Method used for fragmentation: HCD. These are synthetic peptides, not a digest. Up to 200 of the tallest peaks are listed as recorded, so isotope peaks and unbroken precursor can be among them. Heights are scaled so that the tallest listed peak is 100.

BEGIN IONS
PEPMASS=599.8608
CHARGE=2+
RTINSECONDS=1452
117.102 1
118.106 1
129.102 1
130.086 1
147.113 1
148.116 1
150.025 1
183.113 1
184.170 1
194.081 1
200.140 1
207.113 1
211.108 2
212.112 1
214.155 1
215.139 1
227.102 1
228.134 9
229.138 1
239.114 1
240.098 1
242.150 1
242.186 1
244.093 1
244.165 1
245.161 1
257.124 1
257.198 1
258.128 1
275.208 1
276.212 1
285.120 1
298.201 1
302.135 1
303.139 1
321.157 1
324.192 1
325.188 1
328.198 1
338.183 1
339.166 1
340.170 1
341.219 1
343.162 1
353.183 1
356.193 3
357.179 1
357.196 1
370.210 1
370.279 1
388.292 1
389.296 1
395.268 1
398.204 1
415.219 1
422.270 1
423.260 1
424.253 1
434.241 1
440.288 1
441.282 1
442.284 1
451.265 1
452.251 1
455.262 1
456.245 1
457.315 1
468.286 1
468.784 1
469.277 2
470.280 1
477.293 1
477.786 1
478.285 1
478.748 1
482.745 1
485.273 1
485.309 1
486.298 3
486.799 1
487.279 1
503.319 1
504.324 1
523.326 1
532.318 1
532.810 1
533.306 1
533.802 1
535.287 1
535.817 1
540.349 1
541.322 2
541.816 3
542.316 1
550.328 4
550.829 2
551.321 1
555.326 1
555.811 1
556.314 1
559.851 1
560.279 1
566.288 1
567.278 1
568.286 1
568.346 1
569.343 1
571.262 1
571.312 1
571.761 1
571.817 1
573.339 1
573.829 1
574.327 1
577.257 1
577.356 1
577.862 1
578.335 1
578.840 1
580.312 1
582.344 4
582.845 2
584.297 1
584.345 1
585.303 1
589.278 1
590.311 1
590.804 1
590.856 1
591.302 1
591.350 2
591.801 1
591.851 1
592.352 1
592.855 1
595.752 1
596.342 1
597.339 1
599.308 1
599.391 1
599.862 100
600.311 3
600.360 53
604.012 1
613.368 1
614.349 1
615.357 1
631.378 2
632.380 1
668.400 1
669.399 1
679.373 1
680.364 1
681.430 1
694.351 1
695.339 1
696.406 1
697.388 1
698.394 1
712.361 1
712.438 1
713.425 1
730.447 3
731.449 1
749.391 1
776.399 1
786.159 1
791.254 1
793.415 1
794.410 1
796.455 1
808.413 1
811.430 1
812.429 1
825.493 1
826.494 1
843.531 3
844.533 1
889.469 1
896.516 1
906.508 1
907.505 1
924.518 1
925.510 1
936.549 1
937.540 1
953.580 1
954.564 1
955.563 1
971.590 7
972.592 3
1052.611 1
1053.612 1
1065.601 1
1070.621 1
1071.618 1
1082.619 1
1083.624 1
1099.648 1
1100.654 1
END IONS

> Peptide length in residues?
Residues: 10.

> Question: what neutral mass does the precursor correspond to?
Multiplying (m/z − 1.00728) by 2 gives a neutral mass of 1197.707 Da.

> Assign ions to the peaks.
129.102 (y1-H2O+) | 130.086 (y1-NH3+) | 147.113 (y1+) | 148.116 (y1+ M+1) | 200.140 (a2+) | 211.108 (b2-NH3+) | 212.112 (b2-NH3+ M+1) | 214.155 (internal QL-CO) | 228.134 (b2+) | 229.138 (b2+ M+1) | 242.150 (internal QL) | 242.186 (internal LK) | 244.093 (internal QD) | 257.124 (internal QQ) | 257.198 (y2-H2O+) | 258.128 (internal QQ M+1) | 275.208 (y2+) | 276.212 (y2+ M+1) | 328.198 (a3+) | 338.183 (b3-H2O+) | 339.166 (b3-NH3+) | 340.170 (b3-NH3+ M+1) | 341.219 (internal QLV) | 343.162 (internal VQD) | 356.193 (b3+) | 357.179 (internal QDL) | 357.196 (b3+ M+1) | 370.210 (internal QQL) | 370.279 (y3-H2O+) | 388.292 (y3+) | 389.296 (y3+ M+1) | 422.270 (y7++) | 441.282 (a4+) | 442.284 (a4+ M+1) | 451.265 (b4-H2O+) | 452.251 (b4-NH3+) | 456.245 (internal LVQD) | 469.277 (b4+) | 470.280 (b4+ M+1) | 477.293 (y8-H2O++) | 477.786 (y8-NH3++) | 478.285 (y8-NH3++ M+1) | 485.273 (internal QDLK) | 485.309 (y4-H2O+) | 486.298 (y8++) | 486.799 (y8++ M+1) | 503.319 (y4+) | 504.324 (y4+ M+1) | 540.349 (a5+) | 541.322 (y9-H2O++) | 541.816 (y9-NH3++) | 542.316 (y9-NH3++ M+1) | 550.328 (y9++) | 550.829 (y9++ M+1) | 551.321 (b5-NH3+) | 568.346 (b5+) | 590.856 (p-H2O++) | 591.350 (p-NH3++) | 591.851 (p-NH3++ M+1) | 592.352 (p-NH3++ M+2) | 592.855 (p-NH3++ M+3) | 599.862 (p++) | 600.360 (p++ M+1) | 613.368 (y5-H2O+) | 614.349 (y5-NH3+) | 615.357 (y5-NH3+ M+1) | 631.378 (y5+) | 632.380 (y5+ M+1) | 679.373 (b6-NH3+) | 696.406 (b6+) | 712.438 (y6-H2O+) | 713.425 (y6-NH3+) | 730.447 (y6+) | 731.449 (y6+ M+1) | 793.415 (b7-H2O+) | 794.410 (b7-NH3+) | 811.430 (b7+) | 812.429 (b7+ M+1) | 843.531 (y7+) | 844.533 (y7+ M+1) | 896.516 (a8+) | 906.508 (b8-H2O+) | 924.518 (b8+) | 953.580 (y8-H2O+) | 954.564 (y8-NH3+) | 955.563 (y8-NH3+ M+1) | 971.590 (y8+) | 972.592 (y8+ M+1) | 1052.611 (b9+) | 1053.612 (b9+ M+1) | 1082.619 (y9-NH3+) | 1083.624 (y9-NH3+ M+1) | 1099.648 (y9+) | 1100.654 (y9+ M+1)

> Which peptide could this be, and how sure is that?
VQQLVQDLKK
Confidence in the match: 0.99

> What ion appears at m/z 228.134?
m/z 228.134 is identified as b2+, representing the first 2 residues (VQ), charge 1+.

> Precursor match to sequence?
Expected m/z 599.8613; deviation -0.9 ppm.

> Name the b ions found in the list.
b2, b3, b4, b5, b6, b7, b8 and b9.